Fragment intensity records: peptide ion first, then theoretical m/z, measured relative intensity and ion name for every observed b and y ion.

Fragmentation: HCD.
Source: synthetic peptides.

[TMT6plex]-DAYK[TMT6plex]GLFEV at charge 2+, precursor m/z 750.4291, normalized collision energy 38
247.129 10 y2
345.197 579 b1
394.197 20 y3
416.234 320 b2
468.781 310 b4++
497.292 450 b5++
553.834 999 b6++
579.298 260 b3
627.368 729 b7++
691.890 919 b8++
921.561 190 y6
936.555 30 b4
993.577 50 b5
1084.624 80 y7
1106.661 40 b6
1155.661 200 y8

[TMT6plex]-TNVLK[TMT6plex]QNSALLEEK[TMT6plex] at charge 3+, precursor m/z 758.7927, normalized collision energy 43
331.218 480 b1
376.276 909 y1
445.261 999 b2
505.318 589 y2
507.839 290 b5++
544.329 849 b3
571.869 220 b6++
628.890 460 b7++
634.361 420 y3
657.413 529 b4
672.406 470 b8++
707.925 370 b9++
747.445 350 y4
764.467 150 b10++
809.482 30 y10++
821.009 40 b11++
860.529 240 y5
931.566 100 y6
1014.671 40 b5
1018.598 90 y7
1132.641 60 y8
1256.773 40 b7
1260.700 60 y9

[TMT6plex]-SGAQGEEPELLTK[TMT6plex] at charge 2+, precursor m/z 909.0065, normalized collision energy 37
317.202 260 b1
374.224 230 b2
376.276 579 y1
445.261 410 b3
465.297 10 y6++
477.323 669 y2
573.319 420 b4
590.407 410 y3
630.341 230 b5
703.492 340 y4
759.383 659 b6
832.534 50 y5
888.426 999 b7
929.587 999 y6
985.479 60 b8
1058.630 170 y7
1114.521 430 b9
1187.672 50 y8
1227.605 300 b10
1244.694 210 y9
1340.690 170 b11
1372.752 60 y10
1441.737 70 b12
1443.789 30 y11
1500.811 70 y12

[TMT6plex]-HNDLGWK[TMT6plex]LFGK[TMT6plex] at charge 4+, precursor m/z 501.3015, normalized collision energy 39
184.118 30 b1++
241.140 160 b2++
298.653 999 b3++
355.195 40 b4++
367.229 190 b1
376.276 60 y1
383.706 80 b5++
433.297 410 y2
437.252 50 b7+++
476.746 10 b6++
481.272 60 b2
525.857 230 y5++
580.366 250 y3
596.299 320 b3
618.897 90 y6++
647.408 290 y7++
655.375 70 b7++
693.450 90 y4
703.950 30 y8++
709.383 30 b4
711.917 10 b8++
766.405 90 b5

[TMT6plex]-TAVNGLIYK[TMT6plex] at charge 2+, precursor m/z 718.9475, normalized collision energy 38
331.218 649 b1
376.276 809 y1
402.255 999 b2
501.323 579 b3
539.339 939 y2
615.366 300 b4
652.423 440 y3
672.388 420 b5
765.507 100 y4
785.472 609 b6
822.529 270 y5
898.556 390 b7
936.572 360 y6
1035.640 150 y7
1061.619 130 b8
1106.677 160 y8

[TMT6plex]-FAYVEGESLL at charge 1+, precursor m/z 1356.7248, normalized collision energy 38
377.239 659 b1
448.276 999 b2
611.339 899 b3
710.407 280 b4
839.450 170 b5
896.472 100 b6
1025.514 110 b7
1112.546 50 b8

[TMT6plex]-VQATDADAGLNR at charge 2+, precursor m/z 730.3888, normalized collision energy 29
175.119 90 y1
289.162 10 y2
329.239 270 b1
457.297 110 b2
459.267 40 y4
528.334 80 b3
530.305 999 y5
629.382 50 b4
645.331 30 y6
716.369 420 y7
744.409 430 b5
815.446 40 b6
831.396 30 y8
930.473 849 b7
932.443 60 y9
1001.510 60 b8
1003.480 110 y10
1058.532 80 b9
1131.539 210 y11
1171.616 50 b10
1285.659 80 b11